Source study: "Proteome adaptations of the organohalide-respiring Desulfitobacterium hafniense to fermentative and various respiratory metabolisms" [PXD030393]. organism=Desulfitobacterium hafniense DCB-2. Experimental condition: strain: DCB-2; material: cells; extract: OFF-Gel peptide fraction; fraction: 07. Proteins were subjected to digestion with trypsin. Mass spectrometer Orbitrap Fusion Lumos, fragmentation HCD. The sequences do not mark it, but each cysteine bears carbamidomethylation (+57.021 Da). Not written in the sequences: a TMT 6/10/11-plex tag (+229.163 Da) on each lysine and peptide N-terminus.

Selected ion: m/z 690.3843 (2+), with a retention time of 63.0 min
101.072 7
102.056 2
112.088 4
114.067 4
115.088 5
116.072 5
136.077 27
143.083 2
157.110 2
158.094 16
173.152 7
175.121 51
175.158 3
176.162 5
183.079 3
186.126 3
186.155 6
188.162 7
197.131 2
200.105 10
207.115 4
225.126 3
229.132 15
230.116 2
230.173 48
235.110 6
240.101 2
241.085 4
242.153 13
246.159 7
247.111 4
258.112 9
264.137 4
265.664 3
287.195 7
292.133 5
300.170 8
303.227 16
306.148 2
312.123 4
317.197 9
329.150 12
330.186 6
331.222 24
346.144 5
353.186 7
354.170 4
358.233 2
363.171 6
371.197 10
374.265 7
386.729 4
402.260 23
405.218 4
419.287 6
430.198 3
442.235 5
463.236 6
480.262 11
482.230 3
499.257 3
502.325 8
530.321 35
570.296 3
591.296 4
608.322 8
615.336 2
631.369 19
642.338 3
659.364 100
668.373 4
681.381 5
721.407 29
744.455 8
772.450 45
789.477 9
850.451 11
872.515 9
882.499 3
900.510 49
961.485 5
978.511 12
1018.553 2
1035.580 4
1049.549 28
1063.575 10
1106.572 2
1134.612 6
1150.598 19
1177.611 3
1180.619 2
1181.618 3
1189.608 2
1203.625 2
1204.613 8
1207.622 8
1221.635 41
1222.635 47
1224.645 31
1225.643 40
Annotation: 175.121 = y1 +R | 246.159 = y2 +A | 317.197 = y3 +A | 480.262 = y4 +Y | 608.322 = y5 +Q | 721.407 = y6 +L | 850.451 = y7 +E | 978.511 = y8 +Q | 1049.549 = y9 +A | 331.222 = b1 +T | 402.260 = b2 +A | 530.321 = b3 +Q | 659.364 = b4 +E | 772.450 = b5 +L | 900.510 = b6 +Q | 1063.575 = b7 +Y | 1134.612 = b8 +A | 157.110 = y1-18 | 158.094 = y1-17 | 229.132 = y2-17 | 300.170 = y3-17 | 463.236 = y4-17 | 591.296 = y5-17 | 961.485 = y8-17 | 642.338 = b4-17 | 882.499 = b6-18 | 303.227 = a1 | 374.265 = a2 | 502.325 = a3 | 631.369 = a4 | 744.455 = a5 | 872.515 = a6 | 1035.580 = a7 | 681.381 = p-18(2+) | 115.088 = internal-AA-28 | 143.083 = internal-AA | 200.105 = internal-AQ | 207.115 = internal-YA-28 | 230.116 = internal-QE-28 | 235.110 = internal-YA | 240.101 = internal-QE-18 | 242.153 = internal-LQ | 258.112 = internal-QE | 264.137 = internal-QY-28 | 292.133 = internal-QY | 306.148 = internal-YAA | 329.150 = internal-AQE | 353.186 = internal-QEL-18 | 363.171 = internal-QYA | 371.197 = internal-QEL | 405.218 = internal-LQY | 442.235 = internal-AQEL | 499.257 = internal-QELQ | 101.072 = immonium Q | 102.056 = immonium E | 112.088 = immonium R-17 | 136.077 = immonium Y | 230.173 = whole tag
Assignment: TAQELQYAAR (confidence 99%)
Mods: only the fixed ones; Molecular formula: C57[13C]4H99N16[15N]O19; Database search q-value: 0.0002; Taxon: Desulfitobacterium hafniense